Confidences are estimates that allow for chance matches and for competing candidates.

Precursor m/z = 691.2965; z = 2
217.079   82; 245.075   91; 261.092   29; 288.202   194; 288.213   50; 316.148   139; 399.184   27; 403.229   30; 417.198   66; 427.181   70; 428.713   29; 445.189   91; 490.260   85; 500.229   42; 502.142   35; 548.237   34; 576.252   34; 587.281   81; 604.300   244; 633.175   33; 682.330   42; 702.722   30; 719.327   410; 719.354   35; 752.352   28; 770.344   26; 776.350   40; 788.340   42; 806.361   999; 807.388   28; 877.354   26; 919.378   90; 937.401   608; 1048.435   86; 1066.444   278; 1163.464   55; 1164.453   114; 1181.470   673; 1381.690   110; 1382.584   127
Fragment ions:
288.20 y2
403.23 y3
490.26 y4
604.30 y5
719.33 y6
806.36 y7
937.40 y8
1066.44 y9
1181.47 y10
316.15 b3
445.19 b4
587.28 y5-NH3
1048.44 y9-H2O
1163.46 y10-H2O
1164.45 y10-NH3
427.18 b4-H2O
417.20 a4
217.08 internal DE-CO
245.08 internal DE
Putative IDs: {"SIDEMSDNSDLR": "very strong"}
PTMs: none
Mass error: -3.1 ppm
Matched intensity: 82%
Bonds covered: 9 of 11
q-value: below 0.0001
Neutral mass: 1380.578 Da
Stretches of unproven order: S1-I2, L11-R12

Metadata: Cleaved with trypsin. For these measurements the instrument was timsTOF Pro.